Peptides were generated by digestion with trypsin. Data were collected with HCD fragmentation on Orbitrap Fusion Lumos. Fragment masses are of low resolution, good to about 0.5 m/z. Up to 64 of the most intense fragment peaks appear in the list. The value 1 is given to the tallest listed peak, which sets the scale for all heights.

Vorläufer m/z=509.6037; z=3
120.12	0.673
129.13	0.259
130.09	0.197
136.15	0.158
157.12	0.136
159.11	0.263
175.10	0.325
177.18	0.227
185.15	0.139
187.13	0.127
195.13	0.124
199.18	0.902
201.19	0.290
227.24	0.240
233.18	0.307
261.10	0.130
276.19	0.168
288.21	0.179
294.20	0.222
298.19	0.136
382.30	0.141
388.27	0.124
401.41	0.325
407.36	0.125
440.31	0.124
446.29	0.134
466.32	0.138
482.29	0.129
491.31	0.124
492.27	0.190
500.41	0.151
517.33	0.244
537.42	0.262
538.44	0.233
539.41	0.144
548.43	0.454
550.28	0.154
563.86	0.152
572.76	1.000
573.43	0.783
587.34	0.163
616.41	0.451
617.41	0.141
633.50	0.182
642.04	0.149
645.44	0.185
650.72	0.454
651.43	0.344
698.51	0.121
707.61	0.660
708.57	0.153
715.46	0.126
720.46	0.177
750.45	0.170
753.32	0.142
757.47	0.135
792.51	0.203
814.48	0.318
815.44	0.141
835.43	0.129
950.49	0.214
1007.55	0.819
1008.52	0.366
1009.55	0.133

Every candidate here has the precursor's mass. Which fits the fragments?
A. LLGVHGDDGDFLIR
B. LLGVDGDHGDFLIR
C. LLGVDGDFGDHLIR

A, namely LLGVHGDDGDFLIR. b and y ions matched in the spectrum: 15 for A, 11 for B and 10 for C.

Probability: 99%
Ions assigned: y1 +R 175.10; y2 +I 288.21; y3 +L 401.41; y3++ 201.19; y4 +F 548.43; y6 +GD 720.46; y7 +D 835.43; y8 +D 950.49; y9 +G 1007.55; y10++ +H 572.76; y12++ +GV 650.72; y13++ +L 707.61; b2 +LL 227.24; y1-H2O 157.12; y5-H2O 645.44; a2 199.18; b11++ or y10-H2O++ 563.86; immonium F 120.12; y9 iso1 1008.52